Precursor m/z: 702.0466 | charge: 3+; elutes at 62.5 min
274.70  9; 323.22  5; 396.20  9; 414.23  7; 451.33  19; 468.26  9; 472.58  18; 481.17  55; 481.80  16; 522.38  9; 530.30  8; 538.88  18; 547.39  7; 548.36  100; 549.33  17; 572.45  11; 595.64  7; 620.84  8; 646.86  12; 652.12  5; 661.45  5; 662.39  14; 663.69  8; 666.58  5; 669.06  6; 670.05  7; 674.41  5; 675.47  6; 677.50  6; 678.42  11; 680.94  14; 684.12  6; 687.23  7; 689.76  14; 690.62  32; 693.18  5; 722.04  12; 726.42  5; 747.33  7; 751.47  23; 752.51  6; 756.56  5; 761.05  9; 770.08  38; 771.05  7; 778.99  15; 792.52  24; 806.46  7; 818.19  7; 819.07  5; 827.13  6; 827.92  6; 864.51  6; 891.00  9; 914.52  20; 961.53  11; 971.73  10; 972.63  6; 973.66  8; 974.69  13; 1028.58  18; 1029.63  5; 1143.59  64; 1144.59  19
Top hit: (+304.21)-YLGLYNDPN(+0.98)SNPK(+304.21)
Est. probability: 90%
Alternatives: (+304.21)-YLGLYNDPNSN(+0.98)PK(+304.21) (5%)
Localization is not certain.
Modifications: a TMTpro tag on the N-terminus, deamidation on N9 and a TMTpro tag on K13
Elemental formula: C83[13C]14H148N18[15N]4O29
Mass error: +2.2 ppm
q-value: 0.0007
Protein match: Electrogenic aspartate/glutamate antiporter SLC25A12, mitochondrial (SLC25A12, O75746)
Location: 43-55
Taxon: Homo sapiens
Residues whose order the peaks leave open: L2-L4
Fragment assignments for the leading candidate: 274.70 (y2^2+) | 451.33 (y1) | 468.26 (b1) | 481.17 (y6^2+) | 538.88 (y7^2+) | 548.36 (y2) | 549.33 (y2 iso1) | 572.45 (b7^2+) | 620.84 (b8^2+) | 662.39 (y3) | 677.50 (y9^2+) | 678.42 (b9^2+) | 722.04 (b10^2+) | 751.47 (b4) | 752.51 (b4 iso1) | 770.08 (b11-H2O^2+) | 778.99 (b11^2+) | 864.51 (y5) | 914.52 (b5) | 961.53 (y6) | 1028.58 (b6) | 1029.63 (b6 iso1) | 1143.59 (b7) | 1144.59 (b7 iso1)

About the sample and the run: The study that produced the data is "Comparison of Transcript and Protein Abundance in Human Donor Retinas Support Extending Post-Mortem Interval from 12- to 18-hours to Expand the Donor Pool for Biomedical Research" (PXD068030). The biological source of the sample is Homo sapiens. The sample: material: retina (macular punch inferior to fovea); mixed in multiplex: post-mortem interval 12 h and 18 h, 7 donors; fraction: high pH fraction 30% acetonitrile. The sample was digested using trypsin. MS instrument: Orbitrap Eclipse | fragmentation: CID. MS2 resolution: low (0.5 m/z tolerance).